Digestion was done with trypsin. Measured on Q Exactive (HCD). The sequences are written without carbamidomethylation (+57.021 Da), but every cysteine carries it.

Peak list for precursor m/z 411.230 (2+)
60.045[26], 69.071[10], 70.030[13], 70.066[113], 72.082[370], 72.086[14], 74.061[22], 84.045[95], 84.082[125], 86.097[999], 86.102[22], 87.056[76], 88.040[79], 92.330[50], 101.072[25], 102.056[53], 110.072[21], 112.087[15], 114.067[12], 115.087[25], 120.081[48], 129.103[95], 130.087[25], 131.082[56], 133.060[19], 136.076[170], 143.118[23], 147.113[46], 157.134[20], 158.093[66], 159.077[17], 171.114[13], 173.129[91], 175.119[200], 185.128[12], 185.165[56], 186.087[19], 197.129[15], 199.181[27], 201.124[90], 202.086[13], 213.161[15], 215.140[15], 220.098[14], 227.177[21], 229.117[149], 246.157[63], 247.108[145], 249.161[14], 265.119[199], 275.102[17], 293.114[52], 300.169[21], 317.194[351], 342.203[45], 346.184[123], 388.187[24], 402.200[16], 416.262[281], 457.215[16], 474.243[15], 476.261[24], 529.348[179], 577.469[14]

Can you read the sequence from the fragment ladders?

Precursor neutral mass is 820.445 Da (m/z 411.230, charge state 2+).

Reading from the C-terminal end, the y series starts at water plus a proton (19.018):
y1 175.119: +156.101 = R
y2 246.157: +71.038 = A
y3 317.194: +71.037 = A
y4 416.262: +99.068 = V
y5 529.348: +113.086 = L/I
What is left from the last y ion to MH+: 292.10 = perhaps E + Y (order unknown)

So far the sequence reads {292.10}LVAAR, with masses in place of the unread parts. L stands for leucine or isoleucine, which have the same mass.

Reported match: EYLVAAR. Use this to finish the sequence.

- EY: calculated 292.106, observed 292.10
Its calculated mass is 820.444 Da, and the precursor gives 820.445.

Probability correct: 0.99
Labelled peaks: 72.082: imm V, 84.045: imm E-H2O, 86.097: imm L/I, 102.056: a1, 112.087: imm R-NH3, 136.076: imm Y, 143.118: internal-VA-CO, 158.093: y1-NH3, 171.114: internal-VA, 175.119: y1, 185.165: internal-LV-CO, 213.161: internal-LV, 246.157: y2, 265.119: a2, 275.102: b2-H2O, 293.114: b2, 300.169: y3-NH3, 317.194: y3, 388.187: b3-H2O, 416.262: y4, 529.348: y5